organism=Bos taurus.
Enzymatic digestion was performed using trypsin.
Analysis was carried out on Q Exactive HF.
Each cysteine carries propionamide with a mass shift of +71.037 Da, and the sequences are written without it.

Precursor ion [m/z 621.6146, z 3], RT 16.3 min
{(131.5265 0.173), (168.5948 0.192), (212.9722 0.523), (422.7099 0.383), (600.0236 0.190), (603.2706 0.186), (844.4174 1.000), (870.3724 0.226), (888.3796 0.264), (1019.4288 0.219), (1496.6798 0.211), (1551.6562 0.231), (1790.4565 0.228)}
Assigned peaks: {"844.4174": "y8", "422.7099": "y8^2", "888.3796": "b8", "1019.4288": "b9 +M", "870.3724": "b8-18"}
Proposed peptide: ERNSDQASMPDNTAAQK - 60% / anything else - 40%
Measured neutral mass: 1861.822 Da